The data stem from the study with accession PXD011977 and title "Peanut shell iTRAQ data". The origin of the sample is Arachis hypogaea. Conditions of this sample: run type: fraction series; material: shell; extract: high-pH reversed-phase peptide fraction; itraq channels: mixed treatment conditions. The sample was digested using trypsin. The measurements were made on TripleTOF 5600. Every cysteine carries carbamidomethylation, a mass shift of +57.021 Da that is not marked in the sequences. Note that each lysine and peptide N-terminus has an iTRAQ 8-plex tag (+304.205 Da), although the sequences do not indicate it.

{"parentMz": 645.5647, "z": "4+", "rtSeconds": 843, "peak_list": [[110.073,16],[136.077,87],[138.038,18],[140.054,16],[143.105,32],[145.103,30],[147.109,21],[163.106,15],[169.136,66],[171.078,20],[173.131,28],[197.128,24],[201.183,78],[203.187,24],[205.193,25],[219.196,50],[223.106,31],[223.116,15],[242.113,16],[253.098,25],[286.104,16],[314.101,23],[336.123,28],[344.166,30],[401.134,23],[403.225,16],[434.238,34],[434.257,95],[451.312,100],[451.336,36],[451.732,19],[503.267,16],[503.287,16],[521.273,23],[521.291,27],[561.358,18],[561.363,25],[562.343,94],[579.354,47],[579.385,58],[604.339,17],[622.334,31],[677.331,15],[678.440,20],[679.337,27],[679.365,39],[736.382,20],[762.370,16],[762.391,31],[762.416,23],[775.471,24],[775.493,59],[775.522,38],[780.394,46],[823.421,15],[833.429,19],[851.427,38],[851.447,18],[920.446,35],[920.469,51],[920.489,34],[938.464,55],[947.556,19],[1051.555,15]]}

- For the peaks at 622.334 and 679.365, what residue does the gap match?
  Observed 57.031, residue mass 57.021, matched to glycine (G).

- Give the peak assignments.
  [(451.31, "y1"), (434.26, "b1"), (562.34, "y2-17"), (136.08, "imm(Y)"), (775.49, "y4"), (579.39, "y2"), (938.46, "b7"), (920.47, "b7-18"), (780.39, "b5"), (679.37, "b4"), (622.33, "b3"), (762.39, "b5-18"), (521.29, "b2"), (561.36, "y2-18"), (197.13, "PV internal"), (678.44, "y3"), (833.43, "b6-18"), (947.56, "y6"), (851.45, "b6"), (503.27, "b2-18"), (1051.56, "b8")]

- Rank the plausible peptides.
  {"ESTGTASIDDTSYGDPVQK": "confident"}

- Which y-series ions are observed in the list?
  y1, y2, y3, y4 and y6.